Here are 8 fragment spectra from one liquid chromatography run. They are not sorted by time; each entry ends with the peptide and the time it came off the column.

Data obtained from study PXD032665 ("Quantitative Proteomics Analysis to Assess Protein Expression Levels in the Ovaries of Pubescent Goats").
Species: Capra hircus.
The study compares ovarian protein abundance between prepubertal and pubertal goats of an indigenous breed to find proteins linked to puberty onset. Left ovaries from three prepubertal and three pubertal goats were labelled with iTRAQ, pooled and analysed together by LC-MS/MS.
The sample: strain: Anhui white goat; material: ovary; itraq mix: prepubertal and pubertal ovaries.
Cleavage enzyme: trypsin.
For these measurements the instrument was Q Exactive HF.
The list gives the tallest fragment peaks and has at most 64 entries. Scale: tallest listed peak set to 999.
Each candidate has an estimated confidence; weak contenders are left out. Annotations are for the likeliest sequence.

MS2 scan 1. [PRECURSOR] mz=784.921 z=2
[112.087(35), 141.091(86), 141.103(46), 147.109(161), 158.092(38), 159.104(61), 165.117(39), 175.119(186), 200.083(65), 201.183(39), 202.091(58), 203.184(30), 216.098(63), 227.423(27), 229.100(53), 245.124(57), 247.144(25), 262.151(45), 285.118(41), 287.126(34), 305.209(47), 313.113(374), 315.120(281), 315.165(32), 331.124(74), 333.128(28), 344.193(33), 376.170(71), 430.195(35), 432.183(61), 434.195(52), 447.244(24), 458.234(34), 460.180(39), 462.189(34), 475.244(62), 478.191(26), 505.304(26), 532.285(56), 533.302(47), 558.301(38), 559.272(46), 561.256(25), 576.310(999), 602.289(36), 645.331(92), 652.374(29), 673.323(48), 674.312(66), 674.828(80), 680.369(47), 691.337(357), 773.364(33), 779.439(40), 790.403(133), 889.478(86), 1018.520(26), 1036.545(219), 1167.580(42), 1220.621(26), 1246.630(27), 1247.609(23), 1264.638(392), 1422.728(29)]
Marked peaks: 175.119 [y1 +R]; 262.151 [y2 +S]; 576.310 [y5 +TNV]; 691.337 [y6 +N[Deamidated]]; 790.403 [y7 +V]; 889.478 [y8 +V]; 1036.545 [y9 +F]; 1167.580 [y10 +M]; 533.302 [b2 +[iTRAQ8plex]-PM]; 680.369 [b3 +F]; 779.439 [b4 +V]; 158.092 [y1-NH3]; 245.124 [y2-NH3]; 344.193 [y3-NH3]; 458.234 [y4-NH3]; 558.301 [y5-H2O]; 673.323 [y6-H2O]; 674.312 [y6-NH3]; 1018.520 [y9-H2O]; 505.304 [a2]; 652.374 [a3]; 216.098 [int TN]; 247.144 [int FV]; 313.113 [int N[Deamidated]TN-H2O]; 315.165 [int TNV]; 331.124 [int N[Deamidated]TN]; 430.195 [int VN[Deamidated]TN]; 112.087 [imm R-NH3]
What it could be:
* [iTRAQ8plex]-PMFVVN[Deamidated]TNVSR - 99%
Recorded at 43.0 min

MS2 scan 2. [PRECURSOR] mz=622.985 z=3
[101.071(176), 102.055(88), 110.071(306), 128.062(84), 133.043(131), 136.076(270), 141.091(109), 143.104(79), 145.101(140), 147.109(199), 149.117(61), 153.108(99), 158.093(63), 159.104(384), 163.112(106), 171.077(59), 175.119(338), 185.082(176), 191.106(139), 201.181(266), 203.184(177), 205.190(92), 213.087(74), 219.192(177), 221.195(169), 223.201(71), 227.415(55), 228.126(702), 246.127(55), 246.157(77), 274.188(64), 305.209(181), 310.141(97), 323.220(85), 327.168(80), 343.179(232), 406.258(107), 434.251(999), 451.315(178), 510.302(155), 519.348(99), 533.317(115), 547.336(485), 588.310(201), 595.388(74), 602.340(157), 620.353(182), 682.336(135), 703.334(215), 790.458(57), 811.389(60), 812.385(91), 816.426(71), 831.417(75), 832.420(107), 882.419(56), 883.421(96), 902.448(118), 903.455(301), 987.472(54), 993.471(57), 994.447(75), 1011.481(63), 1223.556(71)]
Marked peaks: 175.119 [y1 +R]; 274.188 [y2 +V]; 588.310 [y5 +GQE]; 703.334 [y6 +N[Deamidated]]; 816.426 [y7 +L]; 434.251 [b1 +[iTRAQ8plex]-E]; 533.317 [b2 +V]; 620.353 [b3 +S]; 790.458 [b5 +LG]; 158.093 [y1-NH3]; 602.340 [b3-H2O]; 406.258 [a1]; 101.071 [imm Q]; 102.055 [imm E]; 133.043 [imm C(cam)]; 305.209 [whole tag]
What it could be:
* [iTRAQ8plex]-EVSLGC[Carbamidomethyl]TLN[Deamidated]GQEVR - 99%
Recorded at 37.7 min

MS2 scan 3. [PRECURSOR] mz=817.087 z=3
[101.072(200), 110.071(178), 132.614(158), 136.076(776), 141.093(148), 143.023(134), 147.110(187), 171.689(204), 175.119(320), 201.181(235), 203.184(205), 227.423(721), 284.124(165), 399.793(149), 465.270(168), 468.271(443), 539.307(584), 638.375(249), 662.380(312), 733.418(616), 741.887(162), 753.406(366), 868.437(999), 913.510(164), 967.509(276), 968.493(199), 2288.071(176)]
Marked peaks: 175.119 [y1 +R]; 662.380 [y6]; 733.418 [y7 +A]; 741.887 [y13^2]; 468.271 [b1 +[iTRAQ8plex]-Y]; 539.307 [b2 +A]; 638.375 [b3 +V]; 753.406 [b4 +N[Deamidated]]; 868.437 [b5 +D]; 967.509 [b6 +V]; 101.072 [imm Q]; 136.076 [imm Y]
What it could be:
* [iTRAQ8plex]-YAVN[Deamidated]DVQYTDEIASVLTSR - 99%
Recorded at 56.9 min

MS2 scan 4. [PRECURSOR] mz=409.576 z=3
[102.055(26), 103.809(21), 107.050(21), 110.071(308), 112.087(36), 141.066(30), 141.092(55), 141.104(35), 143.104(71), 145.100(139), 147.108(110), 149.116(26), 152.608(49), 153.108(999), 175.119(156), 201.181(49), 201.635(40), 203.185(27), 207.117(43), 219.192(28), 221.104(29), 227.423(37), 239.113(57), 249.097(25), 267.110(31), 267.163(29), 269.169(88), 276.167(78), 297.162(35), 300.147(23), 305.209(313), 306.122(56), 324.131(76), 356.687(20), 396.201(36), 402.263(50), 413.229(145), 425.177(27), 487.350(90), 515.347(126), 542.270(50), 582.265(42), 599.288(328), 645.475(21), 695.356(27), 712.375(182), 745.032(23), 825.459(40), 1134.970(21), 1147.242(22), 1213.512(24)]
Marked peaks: 175.119 [y1 +R]; 276.167 [y2 +T]; 413.229 [y3 +H]; 207.117 [y3^2]; 542.270 [y4 +E]; 599.288 [y5 +G]; 300.147 [y5^2]; 712.375 [y6 +L]; 356.687 [y6^2]; 825.459 [y7 +I]; 402.263 [b1 +[iTRAQ8plex]-P]; 515.347 [b2 +I]; 396.201 [y3-NH3]; 582.265 [y5-NH3]; 695.356 [y6-NH3]; 487.350 [a2]; 306.122 [int GEH-H2O]; 324.131 [int GEH]; 425.177 [int GEHT]; 102.055 [imm E]; 110.071 [imm H]; 112.087 [imm R-NH3]
What it could be:
* [iTRAQ8plex]-PILGEHTR - 99%
Recorded at 27.3 min

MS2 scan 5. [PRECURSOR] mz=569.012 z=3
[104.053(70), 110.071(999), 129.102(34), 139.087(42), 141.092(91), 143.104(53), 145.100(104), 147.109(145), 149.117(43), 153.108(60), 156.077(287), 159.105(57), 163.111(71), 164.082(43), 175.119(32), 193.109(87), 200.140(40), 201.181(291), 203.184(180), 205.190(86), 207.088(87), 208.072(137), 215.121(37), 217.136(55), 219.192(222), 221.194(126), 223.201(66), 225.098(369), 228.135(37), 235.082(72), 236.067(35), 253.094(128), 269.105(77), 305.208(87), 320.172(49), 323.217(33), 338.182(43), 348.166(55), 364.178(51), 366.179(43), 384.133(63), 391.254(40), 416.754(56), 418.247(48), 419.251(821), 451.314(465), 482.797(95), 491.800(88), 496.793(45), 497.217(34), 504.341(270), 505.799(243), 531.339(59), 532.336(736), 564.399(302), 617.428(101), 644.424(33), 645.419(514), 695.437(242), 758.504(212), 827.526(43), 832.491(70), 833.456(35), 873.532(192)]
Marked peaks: 451.314 [y1 +K[iTRAQ8plex]]; 564.399 [y2 +I]; 695.437 [y3 +M]; 832.491 [y4 +H]; 416.754 [y4^2]; 419.251 [b1 +[iTRAQ8plex]-N]; 532.336 [b2 +L]; 645.419 [b3 +L]; 758.504 [b4 +L]; 873.532 [b5 +N[Deamidated]]; 505.799 [b6^2 +H]; 496.793 [b6-H2O^2]; 391.254 [a1]; 504.341 [a2]; 617.428 [a3]; 225.098 [int N[Deamidated]H-CO]; 253.094 [int N[Deamidated]H]; 269.105 [int HM]; 384.133 [int N[Deamidated]HM]; 497.217 [int LN[Deamidated]HM]; 104.053 [imm M]; 110.071 [imm H]
What it could be:
* [iTRAQ8plex]-NLLLN[Deamidated]HMIK[iTRAQ8plex] - 99%
Recorded at 40.5 min

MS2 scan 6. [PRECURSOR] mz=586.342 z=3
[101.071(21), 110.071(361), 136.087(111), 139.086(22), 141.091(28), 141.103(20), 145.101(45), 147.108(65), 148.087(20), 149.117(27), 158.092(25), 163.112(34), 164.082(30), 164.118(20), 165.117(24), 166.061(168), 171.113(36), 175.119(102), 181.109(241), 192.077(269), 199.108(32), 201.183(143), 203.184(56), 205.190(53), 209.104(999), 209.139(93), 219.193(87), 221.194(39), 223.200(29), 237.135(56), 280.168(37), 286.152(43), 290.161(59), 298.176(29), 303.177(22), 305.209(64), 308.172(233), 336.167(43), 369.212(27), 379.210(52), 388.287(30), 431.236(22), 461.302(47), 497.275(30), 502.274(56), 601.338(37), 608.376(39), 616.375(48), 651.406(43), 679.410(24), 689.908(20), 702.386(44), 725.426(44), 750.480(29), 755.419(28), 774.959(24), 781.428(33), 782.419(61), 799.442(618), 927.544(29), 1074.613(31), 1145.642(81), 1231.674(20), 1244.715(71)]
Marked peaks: 175.119 [y1 +R]; 303.177 [y2 +Q]; 431.236 [y3 +Q]; 502.274 [y4 +A]; 601.338 [y5 +V]; 702.386 [y6 +T]; 799.442 [y7 +P]; 616.375 [y8^2 +K[iTRAQ8plex]]; 689.908 [y9^2 +F]; 725.426 [y10^2 +A]; 774.959 [y11^2 +V]; 209.104 [b2 +AH]; 308.172 [b3 +V]; 379.210 [b4 +A]; 158.092 [y1-NH3]; 286.152 [y2-NH3]; 781.428 [y7-H2O]; 782.419 [y7-NH3]; 290.161 [b3-H2O]; 181.109 [a2]; 171.113 [int VA]; 199.108 [int PT]; 209.139 [int HV-CO]; 237.135 [int HV]; 280.168 [int PTV-H2O]; 298.176 [int PTV]; 369.212 [int PTVA]; 497.275 [int PTVAQ]; 750.480 [int VAFK[iTRAQ8plex]]; 101.071 [imm Q]; 110.071 [imm H]
What it could be:
* AHVAFK[iTRAQ8plex]PTVAQQR - 99%
Recorded at 26.2 min

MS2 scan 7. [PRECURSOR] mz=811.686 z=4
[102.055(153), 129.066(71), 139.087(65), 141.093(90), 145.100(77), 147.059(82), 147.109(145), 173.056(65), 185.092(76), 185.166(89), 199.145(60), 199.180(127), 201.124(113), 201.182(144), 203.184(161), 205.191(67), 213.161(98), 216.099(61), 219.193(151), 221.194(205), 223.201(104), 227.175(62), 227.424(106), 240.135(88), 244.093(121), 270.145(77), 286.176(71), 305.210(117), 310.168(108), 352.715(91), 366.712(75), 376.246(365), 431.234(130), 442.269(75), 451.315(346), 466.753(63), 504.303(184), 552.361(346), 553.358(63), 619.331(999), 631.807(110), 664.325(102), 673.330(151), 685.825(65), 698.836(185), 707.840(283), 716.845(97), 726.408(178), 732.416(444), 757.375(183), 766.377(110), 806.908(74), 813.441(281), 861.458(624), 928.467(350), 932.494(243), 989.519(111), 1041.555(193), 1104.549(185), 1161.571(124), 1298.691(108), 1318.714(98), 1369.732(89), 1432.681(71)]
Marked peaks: 451.315 [y1 +K[iTRAQ8plex]]; 552.361 [y2 +T]; 726.408 [y3 +C[Propionamide]]; 813.441 [y4 +S]; 928.467 [y5 +D]; 1041.555 [y6 +L]; 1298.691 [y9 +GSL]; 1369.732 [y10 +A]; 376.246 [b1 +[iTRAQ8plex]-A]; 504.303 [b2 +Q]; 619.331 [b3 +D]; 732.416 [b4 +I]; 861.458 [b5 +E]; 932.494 [b6 +A]; 989.519 [b7 +G]; 1104.549 [b8 +D]; 1161.571 [b9 +G]; 1432.681 [b12-H2O]; 129.066 [int AG]; 173.056 [int GD]; 199.145 [int VV]; 199.180 [int II-CO]; 201.124 [int SL]; 216.099 [int AGS]; 227.175 [int II]; 244.093 [int QD]; 286.176 [int SVV]; 102.055 [imm E]; 305.210 [whole tag]
What it could be:
* [iTRAQ8plex]-AQDIEAGDGTTSVVIIAGSLLDSC[Propionamide]TK[iTRAQ8plex] - 90%
Recorded at 57.9 min

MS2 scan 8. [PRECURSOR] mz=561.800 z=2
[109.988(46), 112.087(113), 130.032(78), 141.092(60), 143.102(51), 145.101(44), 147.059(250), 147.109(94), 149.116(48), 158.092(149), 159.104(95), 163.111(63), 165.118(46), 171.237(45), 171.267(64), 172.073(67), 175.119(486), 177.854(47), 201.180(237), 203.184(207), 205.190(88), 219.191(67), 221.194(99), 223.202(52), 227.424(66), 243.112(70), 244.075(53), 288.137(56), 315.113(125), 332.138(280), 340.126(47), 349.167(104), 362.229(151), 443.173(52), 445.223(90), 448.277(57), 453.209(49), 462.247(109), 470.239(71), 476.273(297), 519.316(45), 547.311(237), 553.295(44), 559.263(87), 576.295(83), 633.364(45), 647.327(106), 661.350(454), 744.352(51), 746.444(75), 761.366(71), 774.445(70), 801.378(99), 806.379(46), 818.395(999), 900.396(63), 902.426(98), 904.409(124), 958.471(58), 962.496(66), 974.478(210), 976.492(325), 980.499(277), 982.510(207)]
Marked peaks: 175.119 [y1 +R]; 349.167 [y2 +C[Propionamide]]; 462.247 [y3 +L]; 576.295 [y4 +N]; 647.327 [y5 +A]; 761.366 [y6 +N]; 362.229 [b1 +[iTRAQ8plex]-G]; 476.273 [b2 +N]; 547.311 [b3 +A]; 661.350 [b4 +N]; 774.445 [b5 +L]; 158.092 [y1-NH3]; 332.138 [y2-NH3]; 445.223 [y3-NH3]; 559.263 [y4-NH3]; 744.352 [y6-NH3]; 448.277 [a2]; 519.316 [a3]; 746.444 [a5]; 553.295 [parent-NH3^2]; 112.087 [imm R-NH3]
What it could be:
* [iTRAQ8plex]-GNANLC[Propionamide]R - 90%
Recorded at 19.9 min